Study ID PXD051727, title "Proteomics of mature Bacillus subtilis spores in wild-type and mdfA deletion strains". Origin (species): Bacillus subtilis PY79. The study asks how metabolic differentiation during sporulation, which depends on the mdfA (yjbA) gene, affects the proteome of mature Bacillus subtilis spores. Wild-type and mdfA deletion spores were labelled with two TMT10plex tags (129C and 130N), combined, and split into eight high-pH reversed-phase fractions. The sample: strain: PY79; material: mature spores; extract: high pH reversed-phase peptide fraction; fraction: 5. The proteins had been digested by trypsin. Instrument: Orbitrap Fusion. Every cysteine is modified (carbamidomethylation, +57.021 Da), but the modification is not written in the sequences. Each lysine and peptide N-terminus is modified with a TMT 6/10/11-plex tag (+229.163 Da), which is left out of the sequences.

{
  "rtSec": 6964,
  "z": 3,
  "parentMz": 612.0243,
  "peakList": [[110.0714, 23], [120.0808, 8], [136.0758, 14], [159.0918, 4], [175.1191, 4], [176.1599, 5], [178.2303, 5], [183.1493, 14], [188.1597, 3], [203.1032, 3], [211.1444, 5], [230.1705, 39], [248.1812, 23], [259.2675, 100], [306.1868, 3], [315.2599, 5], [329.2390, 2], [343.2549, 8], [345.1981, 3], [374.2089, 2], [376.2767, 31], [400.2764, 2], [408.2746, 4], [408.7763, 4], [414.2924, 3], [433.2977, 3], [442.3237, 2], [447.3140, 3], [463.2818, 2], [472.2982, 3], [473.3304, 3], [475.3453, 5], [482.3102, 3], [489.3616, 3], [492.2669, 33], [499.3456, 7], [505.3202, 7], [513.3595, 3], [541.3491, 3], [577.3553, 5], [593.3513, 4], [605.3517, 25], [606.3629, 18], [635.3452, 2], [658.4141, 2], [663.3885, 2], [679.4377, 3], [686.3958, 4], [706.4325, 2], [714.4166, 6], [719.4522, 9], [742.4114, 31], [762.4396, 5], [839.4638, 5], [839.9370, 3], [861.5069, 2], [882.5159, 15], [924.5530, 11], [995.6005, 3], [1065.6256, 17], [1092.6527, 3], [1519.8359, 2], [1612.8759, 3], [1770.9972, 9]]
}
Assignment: FDIHPIYITEK (prob. 99%)
Calculated mass: 1833.0442 Da
Error: +3.7 ppm
Matched intensity: 48%
Backbone bonds with an ion: 9 of 10
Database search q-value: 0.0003
Stretches of unproven order: F1-D2
Explained peaks: 376.2767 (y1); 505.3202 (y2); 606.3629 (y3); 719.4522 (y4); 882.5159 (y5); 995.6005 (y6); 1092.6527 (y7); 492.2669 (b2); 605.3517 (b3); 742.4114 (b4); 839.4638 (b5); 663.3885 (y9-NH3++); 577.3553 (a3); 714.4166 (a4); 374.2089 (int. PIY); 110.0714 (immonium H); 120.0808 (immonium F); 136.0758 (immonium Y); 230.1705 (whole tag)